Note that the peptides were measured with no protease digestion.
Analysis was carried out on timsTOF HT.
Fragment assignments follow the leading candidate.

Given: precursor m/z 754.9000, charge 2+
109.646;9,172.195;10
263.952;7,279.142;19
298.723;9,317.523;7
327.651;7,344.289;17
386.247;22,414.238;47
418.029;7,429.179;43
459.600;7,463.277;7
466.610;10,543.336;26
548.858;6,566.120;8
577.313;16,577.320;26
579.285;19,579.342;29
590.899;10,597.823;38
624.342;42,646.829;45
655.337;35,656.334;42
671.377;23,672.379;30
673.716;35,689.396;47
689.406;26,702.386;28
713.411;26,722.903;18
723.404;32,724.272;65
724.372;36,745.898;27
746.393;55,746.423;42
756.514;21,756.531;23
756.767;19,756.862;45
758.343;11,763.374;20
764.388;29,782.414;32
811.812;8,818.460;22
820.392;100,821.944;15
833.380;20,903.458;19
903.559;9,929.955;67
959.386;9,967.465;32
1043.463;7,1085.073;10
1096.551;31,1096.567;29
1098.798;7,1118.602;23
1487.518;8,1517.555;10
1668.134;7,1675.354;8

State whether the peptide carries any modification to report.
Yes: oxidation on M14.

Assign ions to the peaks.
y2+: 279.14
b4+: 414.24
y5+: 577.31
y11++: 597.82
y12-NH3++: 646.83
y12++: 655.34
b6-H2O+: 671.38
b13++: 672.38
b6+: 689.40
prec-CH4SO++: 722.90
prec-H2O++: 745.90
prec-NH3++: 746.39
b7+: 746.42
y7+: 763.37
y8+: 820.39
y9+: 967.47

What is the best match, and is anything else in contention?
AKDVKFGADARALM(ox) - very strong, 99%

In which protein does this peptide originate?
60 kDa heat shock protein, mitochondrial (Hspd1, P63038), residues 27 to 40.

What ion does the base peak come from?
The peak at m/z 820.392 comes from y8+, that is, the last 8 residues (GADARALM), charge 1+.

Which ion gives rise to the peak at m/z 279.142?
m/z 279.142 is due to y2+, that is, the last 2 residues (LM), charge 1+.